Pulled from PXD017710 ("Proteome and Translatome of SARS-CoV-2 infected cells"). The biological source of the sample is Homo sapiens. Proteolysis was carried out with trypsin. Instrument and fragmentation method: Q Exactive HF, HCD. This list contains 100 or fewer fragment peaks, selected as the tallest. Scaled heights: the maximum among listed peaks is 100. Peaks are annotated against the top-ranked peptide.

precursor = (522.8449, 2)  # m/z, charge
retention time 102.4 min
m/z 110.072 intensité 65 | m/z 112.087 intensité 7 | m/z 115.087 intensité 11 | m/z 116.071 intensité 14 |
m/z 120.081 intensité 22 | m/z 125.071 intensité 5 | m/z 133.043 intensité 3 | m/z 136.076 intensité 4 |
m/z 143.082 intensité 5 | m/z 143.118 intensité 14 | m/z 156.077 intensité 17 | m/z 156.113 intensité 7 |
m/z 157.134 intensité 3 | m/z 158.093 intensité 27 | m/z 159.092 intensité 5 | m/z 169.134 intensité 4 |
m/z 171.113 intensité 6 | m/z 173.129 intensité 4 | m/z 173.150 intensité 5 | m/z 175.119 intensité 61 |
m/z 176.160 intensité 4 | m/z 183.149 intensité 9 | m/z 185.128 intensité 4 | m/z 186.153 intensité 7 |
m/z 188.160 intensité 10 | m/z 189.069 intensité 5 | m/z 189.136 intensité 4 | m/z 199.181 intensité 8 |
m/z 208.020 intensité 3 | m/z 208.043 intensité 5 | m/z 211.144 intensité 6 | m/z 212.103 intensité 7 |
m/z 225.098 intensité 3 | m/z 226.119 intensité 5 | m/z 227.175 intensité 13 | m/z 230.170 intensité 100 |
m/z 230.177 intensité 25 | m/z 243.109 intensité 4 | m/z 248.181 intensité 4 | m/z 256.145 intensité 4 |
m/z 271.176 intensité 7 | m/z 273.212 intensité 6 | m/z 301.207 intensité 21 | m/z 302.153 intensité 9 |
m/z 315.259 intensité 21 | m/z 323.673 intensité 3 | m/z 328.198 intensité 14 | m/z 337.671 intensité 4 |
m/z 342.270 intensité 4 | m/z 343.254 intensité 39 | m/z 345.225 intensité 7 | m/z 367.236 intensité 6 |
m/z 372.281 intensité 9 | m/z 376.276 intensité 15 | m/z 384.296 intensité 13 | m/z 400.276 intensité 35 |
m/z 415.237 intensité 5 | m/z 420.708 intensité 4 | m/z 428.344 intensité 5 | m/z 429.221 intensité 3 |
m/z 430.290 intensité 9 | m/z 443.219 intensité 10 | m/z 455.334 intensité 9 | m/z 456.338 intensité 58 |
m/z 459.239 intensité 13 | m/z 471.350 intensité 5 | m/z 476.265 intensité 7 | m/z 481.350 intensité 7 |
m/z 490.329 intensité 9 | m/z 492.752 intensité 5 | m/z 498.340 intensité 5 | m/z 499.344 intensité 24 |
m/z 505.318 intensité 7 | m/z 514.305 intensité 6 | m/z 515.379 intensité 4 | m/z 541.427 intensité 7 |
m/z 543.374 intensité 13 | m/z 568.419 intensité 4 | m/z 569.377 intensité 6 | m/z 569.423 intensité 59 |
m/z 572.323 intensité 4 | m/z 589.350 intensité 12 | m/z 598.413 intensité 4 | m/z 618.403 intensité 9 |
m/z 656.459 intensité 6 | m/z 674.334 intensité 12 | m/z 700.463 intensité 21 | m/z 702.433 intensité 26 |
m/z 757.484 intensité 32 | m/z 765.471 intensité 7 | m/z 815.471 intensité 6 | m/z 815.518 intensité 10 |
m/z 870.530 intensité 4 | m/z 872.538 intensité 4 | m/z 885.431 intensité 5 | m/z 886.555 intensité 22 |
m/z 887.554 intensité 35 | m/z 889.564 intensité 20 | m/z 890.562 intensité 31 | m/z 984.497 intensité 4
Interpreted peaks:
y_1 +R: 175.119
y_3 +GL: 345.225
y_4 +M: 476.265
y_5 +L: 589.350
y_6 +L: 702.433
b_1 +[TMT6plex]-I: 343.254
b_2 +L: 456.338
b_3 +L: 569.423
b_4 +M: 700.463
b_5 +G: 757.484
y_1-NH3: 158.093
y_2-NH3: 271.176
y_3-NH3: 328.198
y_4-NH3: 459.239
y_5-NH3: 572.323
a_1: 315.259
a_2: 428.344
a_3: 541.427
internal LMG: 302.153
internal LLMG: 415.237
imm R-NH3: 112.087
intact tag: 230.170
First choice: [TMT6plex]-ILLMGLR (confidence 0.99)
Mods: a TMT 6/10/11-plex tag on the N-terminus; Monoisotopic mass: 1043.6728 Da; Explained intensity: 42%; Bond coverage: 6 of 6; Observed mass: 1043.675 Da; Residues whose order the peaks leave open: none